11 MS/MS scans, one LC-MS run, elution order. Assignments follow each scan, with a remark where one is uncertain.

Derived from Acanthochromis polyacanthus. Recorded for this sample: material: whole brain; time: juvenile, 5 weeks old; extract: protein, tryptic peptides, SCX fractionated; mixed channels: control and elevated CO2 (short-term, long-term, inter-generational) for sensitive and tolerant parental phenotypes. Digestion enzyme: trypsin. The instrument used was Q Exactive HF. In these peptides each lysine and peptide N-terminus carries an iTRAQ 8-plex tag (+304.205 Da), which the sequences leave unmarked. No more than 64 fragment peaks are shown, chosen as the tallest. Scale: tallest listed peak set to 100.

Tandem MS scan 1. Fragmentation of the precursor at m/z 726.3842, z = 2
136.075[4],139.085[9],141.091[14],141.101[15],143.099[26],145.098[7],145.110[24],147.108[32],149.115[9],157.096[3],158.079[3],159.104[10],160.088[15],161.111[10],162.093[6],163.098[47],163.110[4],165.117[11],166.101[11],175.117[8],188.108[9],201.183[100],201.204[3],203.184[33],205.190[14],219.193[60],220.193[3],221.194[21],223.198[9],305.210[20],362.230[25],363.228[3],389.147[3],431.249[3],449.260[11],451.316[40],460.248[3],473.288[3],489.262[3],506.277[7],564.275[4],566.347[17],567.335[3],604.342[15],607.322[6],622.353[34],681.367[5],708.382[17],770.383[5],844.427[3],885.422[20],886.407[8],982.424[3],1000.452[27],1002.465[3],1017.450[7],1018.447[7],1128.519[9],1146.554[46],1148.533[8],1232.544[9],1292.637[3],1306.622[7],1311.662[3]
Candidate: no reliable match
Measured neutral mass: 1450.754 Da

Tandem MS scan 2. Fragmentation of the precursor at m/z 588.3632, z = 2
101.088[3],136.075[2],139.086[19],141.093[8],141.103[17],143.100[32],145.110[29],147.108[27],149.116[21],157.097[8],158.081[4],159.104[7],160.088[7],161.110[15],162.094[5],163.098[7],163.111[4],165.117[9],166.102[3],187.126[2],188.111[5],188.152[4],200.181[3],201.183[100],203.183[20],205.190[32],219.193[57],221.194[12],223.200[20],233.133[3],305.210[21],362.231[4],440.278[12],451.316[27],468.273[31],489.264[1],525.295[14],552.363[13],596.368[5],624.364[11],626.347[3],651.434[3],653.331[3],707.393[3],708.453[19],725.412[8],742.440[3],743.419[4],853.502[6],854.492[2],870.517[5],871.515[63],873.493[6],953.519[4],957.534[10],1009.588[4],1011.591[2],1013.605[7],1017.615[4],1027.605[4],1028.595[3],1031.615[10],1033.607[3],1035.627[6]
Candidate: unknown
Measured neutral mass: 1174.712 Da

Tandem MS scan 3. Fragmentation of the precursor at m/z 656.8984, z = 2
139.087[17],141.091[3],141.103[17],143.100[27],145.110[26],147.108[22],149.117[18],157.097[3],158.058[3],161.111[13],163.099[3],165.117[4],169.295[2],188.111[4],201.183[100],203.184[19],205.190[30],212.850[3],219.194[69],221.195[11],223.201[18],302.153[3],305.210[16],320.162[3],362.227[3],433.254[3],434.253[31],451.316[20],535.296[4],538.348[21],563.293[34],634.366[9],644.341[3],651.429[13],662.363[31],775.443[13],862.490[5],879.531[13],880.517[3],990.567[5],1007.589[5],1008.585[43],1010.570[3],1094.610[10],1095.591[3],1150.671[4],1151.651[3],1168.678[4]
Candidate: unassigned
Measured neutral mass: 1311.782 Da

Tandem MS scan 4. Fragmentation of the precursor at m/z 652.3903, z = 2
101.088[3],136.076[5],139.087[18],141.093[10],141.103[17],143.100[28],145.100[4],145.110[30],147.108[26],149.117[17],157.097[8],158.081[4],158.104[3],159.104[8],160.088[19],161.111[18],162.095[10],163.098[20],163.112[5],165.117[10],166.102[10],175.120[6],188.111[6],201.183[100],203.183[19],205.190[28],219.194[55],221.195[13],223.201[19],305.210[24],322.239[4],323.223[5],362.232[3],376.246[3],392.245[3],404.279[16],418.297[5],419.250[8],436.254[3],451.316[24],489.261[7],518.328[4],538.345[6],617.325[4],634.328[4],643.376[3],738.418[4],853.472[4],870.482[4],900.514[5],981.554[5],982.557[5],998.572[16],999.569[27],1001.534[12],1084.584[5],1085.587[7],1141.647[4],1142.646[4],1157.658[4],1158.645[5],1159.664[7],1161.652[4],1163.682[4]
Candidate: no peptide assigned
Measured neutral mass: 1302.766 Da

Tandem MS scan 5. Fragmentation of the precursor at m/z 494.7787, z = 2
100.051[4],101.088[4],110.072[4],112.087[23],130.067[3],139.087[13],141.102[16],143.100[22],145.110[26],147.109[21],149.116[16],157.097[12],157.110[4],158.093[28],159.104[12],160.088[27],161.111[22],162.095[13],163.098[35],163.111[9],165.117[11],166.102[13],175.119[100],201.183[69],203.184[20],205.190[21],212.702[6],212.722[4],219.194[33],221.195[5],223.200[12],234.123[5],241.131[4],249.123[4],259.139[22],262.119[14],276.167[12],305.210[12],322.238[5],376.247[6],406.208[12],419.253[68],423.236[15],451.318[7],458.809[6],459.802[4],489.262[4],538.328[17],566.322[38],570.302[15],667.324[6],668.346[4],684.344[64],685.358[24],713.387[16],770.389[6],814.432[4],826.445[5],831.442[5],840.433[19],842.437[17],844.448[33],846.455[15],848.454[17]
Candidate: unidentified
Measured neutral mass: 987.543 Da

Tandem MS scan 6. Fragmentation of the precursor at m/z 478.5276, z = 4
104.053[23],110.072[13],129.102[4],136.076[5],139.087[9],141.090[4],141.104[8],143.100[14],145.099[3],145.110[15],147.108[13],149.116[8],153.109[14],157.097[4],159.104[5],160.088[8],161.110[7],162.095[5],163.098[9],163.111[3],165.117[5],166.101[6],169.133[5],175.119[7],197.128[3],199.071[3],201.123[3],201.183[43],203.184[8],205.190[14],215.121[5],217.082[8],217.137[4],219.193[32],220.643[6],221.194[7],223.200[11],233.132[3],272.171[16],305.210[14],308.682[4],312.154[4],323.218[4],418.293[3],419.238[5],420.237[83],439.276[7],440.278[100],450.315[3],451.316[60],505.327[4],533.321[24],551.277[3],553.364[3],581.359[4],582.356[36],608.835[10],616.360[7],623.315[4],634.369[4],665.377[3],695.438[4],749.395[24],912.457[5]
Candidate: unassigned
Measured neutral mass: 1910.081 Da

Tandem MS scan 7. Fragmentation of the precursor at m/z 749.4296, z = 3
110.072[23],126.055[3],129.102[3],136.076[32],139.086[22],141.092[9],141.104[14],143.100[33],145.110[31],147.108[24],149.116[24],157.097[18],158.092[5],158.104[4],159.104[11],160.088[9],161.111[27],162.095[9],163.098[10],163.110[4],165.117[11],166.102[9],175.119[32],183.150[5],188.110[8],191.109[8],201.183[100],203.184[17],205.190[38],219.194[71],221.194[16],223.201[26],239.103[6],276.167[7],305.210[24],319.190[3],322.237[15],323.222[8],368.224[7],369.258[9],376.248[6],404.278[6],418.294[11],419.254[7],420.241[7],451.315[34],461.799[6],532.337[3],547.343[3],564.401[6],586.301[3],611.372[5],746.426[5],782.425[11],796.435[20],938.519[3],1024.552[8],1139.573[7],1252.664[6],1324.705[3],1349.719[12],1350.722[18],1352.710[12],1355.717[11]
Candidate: unassigned
Measured neutral mass: 2245.267 Da

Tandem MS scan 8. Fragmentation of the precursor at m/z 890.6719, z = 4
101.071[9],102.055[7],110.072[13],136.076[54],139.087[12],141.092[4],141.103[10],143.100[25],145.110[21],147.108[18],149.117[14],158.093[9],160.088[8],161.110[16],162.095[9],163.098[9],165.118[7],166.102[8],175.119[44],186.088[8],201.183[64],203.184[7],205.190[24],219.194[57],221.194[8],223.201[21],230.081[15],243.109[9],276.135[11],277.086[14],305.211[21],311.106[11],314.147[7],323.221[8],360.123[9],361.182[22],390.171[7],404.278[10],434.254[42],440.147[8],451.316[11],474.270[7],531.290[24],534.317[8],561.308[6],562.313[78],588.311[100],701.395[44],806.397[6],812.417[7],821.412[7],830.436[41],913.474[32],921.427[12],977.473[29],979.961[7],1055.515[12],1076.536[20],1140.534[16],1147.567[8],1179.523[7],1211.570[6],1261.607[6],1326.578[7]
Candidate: unidentified
Measured neutral mass: 3558.658 Da

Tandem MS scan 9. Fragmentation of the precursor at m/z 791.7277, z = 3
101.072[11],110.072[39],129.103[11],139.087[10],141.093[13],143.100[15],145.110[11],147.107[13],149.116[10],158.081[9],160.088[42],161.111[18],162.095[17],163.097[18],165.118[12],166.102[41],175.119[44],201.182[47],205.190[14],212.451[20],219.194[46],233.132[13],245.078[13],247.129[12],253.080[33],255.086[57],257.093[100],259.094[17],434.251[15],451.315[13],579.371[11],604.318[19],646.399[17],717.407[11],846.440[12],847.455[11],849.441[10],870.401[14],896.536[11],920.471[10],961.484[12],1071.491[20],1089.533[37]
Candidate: none found
Measured neutral mass: 2372.161 Da

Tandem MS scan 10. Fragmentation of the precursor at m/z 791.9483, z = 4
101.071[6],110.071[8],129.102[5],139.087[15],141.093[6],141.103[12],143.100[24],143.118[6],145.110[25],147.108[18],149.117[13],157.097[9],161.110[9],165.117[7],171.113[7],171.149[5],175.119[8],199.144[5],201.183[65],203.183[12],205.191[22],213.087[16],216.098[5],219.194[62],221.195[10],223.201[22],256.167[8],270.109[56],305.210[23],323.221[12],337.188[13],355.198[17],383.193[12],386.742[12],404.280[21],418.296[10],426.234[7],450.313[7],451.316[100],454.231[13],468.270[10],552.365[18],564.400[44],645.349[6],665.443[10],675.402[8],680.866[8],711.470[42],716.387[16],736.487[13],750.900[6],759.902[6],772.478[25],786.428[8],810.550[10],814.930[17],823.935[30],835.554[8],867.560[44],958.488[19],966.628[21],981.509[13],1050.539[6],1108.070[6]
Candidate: unassigned
Measured neutral mass: 3163.764 Da

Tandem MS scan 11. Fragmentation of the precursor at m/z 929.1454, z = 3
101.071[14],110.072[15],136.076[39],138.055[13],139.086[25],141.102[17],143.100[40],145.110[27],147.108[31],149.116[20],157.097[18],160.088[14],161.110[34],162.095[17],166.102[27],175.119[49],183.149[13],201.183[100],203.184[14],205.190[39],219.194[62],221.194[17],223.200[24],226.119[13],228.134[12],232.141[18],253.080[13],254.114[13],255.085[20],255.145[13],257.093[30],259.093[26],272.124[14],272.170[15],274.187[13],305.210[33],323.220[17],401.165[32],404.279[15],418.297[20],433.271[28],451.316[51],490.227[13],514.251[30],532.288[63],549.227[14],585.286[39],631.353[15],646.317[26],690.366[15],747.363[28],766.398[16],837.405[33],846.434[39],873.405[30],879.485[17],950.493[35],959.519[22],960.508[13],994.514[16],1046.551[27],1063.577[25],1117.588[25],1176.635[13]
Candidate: not identified
Measured neutral mass: 2784.414 Da
Seems to contain ions of: QAADM(ox)ILLDDNFASIVTGVEEGR [z=3] - y1 175.12, y2 232.14, y4 490.23, y6 646.32, y7 747.36, b5 837.41, y8 846.43, b6 950.49, y9 959.52, y10 1046.55, b7 1063.58, y11 1117.59